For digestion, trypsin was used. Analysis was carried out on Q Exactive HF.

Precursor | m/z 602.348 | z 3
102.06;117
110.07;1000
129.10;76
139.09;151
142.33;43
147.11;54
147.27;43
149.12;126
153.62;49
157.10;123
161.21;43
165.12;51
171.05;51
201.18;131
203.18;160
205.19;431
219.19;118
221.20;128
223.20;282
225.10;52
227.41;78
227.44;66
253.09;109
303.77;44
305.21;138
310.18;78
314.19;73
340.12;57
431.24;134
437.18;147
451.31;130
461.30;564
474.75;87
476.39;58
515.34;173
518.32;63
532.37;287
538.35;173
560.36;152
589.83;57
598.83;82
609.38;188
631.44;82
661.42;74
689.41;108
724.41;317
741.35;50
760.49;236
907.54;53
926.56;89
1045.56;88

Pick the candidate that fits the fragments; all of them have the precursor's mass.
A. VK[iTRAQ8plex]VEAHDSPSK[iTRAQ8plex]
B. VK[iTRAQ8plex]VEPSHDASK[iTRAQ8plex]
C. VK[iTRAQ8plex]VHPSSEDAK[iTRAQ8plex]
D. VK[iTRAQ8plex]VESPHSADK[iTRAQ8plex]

The answer is B.

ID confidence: 99%
Peak labels: H immonium at 110.07 | y4 at 724.41 | b2 at 532.37 | b4 at 760.49 | y3 at 609.38 | y2 at 538.35 | b2-NH3 at 515.34 | whole tag at 305.21 | y5^2 at 431.24 | y1 at 451.31 | E immonium at 102.06 | int. HD at 253.09 | b6-H2O at 926.56 | y7 at 1045.56 | y6^2 at 474.75 | b8^2 at 598.83 | b3 at 631.44 | int. K[iTRAQ8plex]VE at 661.42 | int. SHD at 340.12 | b8-H2O^2 at 589.83 | int. SH at 225.10